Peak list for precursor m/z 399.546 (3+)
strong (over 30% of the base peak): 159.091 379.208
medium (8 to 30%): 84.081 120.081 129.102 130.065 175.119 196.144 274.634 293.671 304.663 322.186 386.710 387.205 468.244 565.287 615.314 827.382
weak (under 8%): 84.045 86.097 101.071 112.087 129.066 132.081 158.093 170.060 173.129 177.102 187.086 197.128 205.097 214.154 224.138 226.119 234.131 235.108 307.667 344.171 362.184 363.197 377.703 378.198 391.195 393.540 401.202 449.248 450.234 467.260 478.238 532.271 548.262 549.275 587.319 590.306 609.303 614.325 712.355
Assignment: QIKDFWGFR
P(correct): 0.99
PTMs: none
Formula: C58H81N15O13
Matched intensity: 67%
Bonds covered: 7 of 8
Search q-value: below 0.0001
Protein's organism: Nasonia vitripennis
Measured neutral mass: 1195.616 Da
Order taken from the database: Q1-I2
Identified fragments:
imm Q-NH3	84.045
imm K-NH3	84.081
imm L/I	86.097
a1	101.071
imm R-NH3	112.087
imm F	120.081
y1-NH3	158.093
imm W	159.091
y1	175.119
internal GF-CO	177.102
internal GF	205.097
a2	214.154
b2-H2O	224.138
b4-H2O(2+)	234.131
y4-NH3(2+)	274.634
b5-H2O(2+)	307.667
y2	322.186
y3-NH3	362.184
y3	379.208
internal KDF	391.195
prec-H2O(3+)	393.540
b6-NH3(2+)	401.202
b4-H2O	467.260
b4-NH3	468.244
y7(2+)	478.238
y4-NH3	548.262
y4	565.287
b5-H2O	614.325
b5-NH3	615.314
y5	712.355
y6	827.382

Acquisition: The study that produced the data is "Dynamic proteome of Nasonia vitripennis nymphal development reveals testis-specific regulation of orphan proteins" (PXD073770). Species: Nasonia vitripennis. The protease here was trypsin. Run on Q Exactive HF.